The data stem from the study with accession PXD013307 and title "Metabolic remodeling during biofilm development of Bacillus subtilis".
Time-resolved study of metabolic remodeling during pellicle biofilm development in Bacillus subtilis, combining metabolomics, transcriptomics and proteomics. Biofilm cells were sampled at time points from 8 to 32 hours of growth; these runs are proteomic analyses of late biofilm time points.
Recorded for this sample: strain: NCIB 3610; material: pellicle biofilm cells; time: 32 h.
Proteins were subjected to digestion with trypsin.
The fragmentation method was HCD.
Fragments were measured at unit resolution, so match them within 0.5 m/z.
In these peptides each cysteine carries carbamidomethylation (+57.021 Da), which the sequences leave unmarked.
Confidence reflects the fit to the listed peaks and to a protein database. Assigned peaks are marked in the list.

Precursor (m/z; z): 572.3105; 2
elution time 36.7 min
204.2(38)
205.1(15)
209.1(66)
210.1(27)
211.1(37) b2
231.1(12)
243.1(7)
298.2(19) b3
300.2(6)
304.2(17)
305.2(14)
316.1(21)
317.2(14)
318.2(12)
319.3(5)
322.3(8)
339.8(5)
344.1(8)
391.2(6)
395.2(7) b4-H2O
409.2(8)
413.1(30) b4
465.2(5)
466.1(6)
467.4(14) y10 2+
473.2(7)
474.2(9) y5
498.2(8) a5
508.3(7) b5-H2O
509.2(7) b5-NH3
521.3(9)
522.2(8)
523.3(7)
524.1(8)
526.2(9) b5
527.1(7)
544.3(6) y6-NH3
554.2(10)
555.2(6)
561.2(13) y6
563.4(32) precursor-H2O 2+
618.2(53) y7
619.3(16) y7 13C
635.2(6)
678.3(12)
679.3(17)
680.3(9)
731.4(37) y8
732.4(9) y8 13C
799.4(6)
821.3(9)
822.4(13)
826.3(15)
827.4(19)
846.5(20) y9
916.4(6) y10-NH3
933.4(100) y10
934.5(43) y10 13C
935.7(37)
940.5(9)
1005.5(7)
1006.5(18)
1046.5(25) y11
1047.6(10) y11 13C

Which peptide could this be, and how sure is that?
PLSDLGSGGGKR (prob. 99%)